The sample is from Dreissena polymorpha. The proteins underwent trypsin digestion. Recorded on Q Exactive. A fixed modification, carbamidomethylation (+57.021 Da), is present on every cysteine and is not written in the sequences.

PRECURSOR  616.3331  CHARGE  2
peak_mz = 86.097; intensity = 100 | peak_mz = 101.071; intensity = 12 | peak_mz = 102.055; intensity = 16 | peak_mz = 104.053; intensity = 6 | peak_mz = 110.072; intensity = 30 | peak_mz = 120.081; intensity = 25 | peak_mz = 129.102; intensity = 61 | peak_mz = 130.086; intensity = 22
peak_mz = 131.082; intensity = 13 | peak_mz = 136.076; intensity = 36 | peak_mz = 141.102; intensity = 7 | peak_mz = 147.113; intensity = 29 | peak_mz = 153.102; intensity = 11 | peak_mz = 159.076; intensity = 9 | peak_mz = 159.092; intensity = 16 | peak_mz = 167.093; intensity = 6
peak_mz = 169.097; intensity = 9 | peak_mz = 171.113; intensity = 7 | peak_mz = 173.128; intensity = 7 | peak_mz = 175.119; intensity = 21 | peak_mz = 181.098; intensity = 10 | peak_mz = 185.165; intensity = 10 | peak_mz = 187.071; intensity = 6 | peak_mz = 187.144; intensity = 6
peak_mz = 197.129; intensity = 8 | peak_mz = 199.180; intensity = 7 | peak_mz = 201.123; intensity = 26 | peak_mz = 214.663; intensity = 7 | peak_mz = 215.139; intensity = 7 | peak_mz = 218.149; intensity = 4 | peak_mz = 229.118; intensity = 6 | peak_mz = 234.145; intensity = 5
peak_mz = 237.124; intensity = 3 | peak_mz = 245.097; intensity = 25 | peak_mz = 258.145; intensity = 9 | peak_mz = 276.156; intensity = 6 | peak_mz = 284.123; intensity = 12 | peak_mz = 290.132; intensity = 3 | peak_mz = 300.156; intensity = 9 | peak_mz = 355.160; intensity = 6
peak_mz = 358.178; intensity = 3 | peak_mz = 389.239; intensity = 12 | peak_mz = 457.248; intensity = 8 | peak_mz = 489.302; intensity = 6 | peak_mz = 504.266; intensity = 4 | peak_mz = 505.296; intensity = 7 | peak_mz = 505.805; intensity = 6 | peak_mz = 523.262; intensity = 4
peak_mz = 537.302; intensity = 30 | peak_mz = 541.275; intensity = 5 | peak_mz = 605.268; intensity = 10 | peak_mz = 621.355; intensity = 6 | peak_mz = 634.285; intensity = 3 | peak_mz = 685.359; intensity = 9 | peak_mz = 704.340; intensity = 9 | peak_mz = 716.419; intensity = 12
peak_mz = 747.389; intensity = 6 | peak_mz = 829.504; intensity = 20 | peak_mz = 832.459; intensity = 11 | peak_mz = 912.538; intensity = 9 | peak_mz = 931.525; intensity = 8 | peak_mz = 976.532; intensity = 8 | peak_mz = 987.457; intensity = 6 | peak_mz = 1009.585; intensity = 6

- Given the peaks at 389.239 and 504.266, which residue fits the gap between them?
  Here the gap is 115.027, a match for aspartate (D) with its residue mass of 115.027.

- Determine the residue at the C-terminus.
  K, that is, lysine.

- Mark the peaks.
  y1 +K	147.113
y2 +E	276.156
y3 +I	389.239
y4 +D	504.266
y6 +VL	716.419
y7 +L	829.504
y8 +M[+15.9949]	976.532
y9++ +P	537.302
b2 +SA	159.076
y1-H2O	129.102
y1-NH3	130.086
y2-H2O	258.145
y8-CH4SO	912.538
a2	131.082
int(PM[+15.9949]L)	358.178
int(PM[+15.9949]LV)	457.248
int(PM[+15.9949]LVLD)	685.359
imm. L/I	86.097
imm. E	102.055
imm. M	104.053

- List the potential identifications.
  SAPM[+15.9949]LVLDIEK
Posterior probability: 99%

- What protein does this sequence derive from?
  non-specific serine/threonine protein kinase (DPMN_085435, A0A9D3YCQ6), residues 1119 to 1129; it is shared, with other genes numbering 1.

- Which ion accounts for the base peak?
  The ion imm. L/I accounts for m/z 86.097: the immonium ion of leucine or isoleucine.

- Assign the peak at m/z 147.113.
  That peak, m/z 147.113, is y1: the last residue (K), charge 1+.

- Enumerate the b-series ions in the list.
  b2.